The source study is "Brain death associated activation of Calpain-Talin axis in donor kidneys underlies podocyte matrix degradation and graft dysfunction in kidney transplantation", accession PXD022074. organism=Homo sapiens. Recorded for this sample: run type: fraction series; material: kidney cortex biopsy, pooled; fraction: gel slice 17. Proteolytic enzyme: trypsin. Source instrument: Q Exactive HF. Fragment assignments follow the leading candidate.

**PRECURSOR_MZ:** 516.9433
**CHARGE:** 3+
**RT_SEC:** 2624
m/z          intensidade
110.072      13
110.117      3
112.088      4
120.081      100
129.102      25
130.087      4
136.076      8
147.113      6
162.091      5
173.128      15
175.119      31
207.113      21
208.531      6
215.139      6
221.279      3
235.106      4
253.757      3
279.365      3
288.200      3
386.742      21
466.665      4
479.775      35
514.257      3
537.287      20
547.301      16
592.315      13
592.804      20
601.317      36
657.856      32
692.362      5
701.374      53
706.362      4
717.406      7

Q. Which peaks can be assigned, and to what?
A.
ion	m/z
immonium R-17	112.088
immonium F	120.081
y1	175.119
a2	207.113
b2	235.106
y2	288.200
y6(2+)	386.742
y8(2+)	479.775
y9(2+)	537.287
y10-18(2+)	592.315
y10-17(2+)	592.804
y10(2+)	601.317
y11(2+)	657.856
y12-18(2+)	692.362
y12(2+)	701.374

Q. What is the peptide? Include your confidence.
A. FSIQDADRQTVLR
Confidence: 0.99

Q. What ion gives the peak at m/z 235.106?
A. Assignment for m/z 235.106: b2, i.e. the first 2 residues (FS), charge 1+.

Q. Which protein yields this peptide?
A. Phospholipid scramblase 3 (PLSCR3, Q9NRY6), residues 194 to 206.

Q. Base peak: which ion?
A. It is immonium F at m/z 120.081: the immonium ion of phenylalanine.

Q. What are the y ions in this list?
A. y1, y2, y6, y8, y9, y10, y11 and y12.